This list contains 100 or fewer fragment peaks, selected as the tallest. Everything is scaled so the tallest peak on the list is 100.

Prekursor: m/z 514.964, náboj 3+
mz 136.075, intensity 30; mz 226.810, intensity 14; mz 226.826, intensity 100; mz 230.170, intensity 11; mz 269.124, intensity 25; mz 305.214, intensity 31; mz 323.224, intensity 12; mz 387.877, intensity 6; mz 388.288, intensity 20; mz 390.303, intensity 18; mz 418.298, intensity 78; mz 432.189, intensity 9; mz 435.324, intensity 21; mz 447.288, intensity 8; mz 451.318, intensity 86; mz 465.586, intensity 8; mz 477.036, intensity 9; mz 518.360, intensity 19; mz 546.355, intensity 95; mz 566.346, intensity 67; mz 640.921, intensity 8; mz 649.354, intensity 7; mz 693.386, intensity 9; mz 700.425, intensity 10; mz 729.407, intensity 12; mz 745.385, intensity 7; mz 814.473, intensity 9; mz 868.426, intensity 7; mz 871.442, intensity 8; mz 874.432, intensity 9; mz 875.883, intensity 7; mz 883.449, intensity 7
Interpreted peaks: 546.36 b2+, 451.32 y1+, 418.30 b1+, 566.35 y2+, 305.21 intact tag, 136.08 imm(Y), 269.12 PGN internal, 518.36 a2+, 390.30 a1+, 729.41 y3+, 700.43 b4+, 432.19 PGNY internal, 814.47 b5+, 883.45 y5-NH3+
Best hit: (tmtpro)-LQPGNYDK(tmtpro), probability 99%
Mods: a TMTpro tag on the N-terminus and a TMTpro tag on K8; Molecular formula: C57[13C]14H113N13[15N]4O20; Calculated mass: 1541.8699 Da; Explained intensity: 65%; Precursor neutral mass: 1541.870 Da; Residues whose order the peaks leave open: P3-G4

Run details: Digestion enzyme: trypsin. What were the spectra measured on? Orbitrap Fusion Lumos.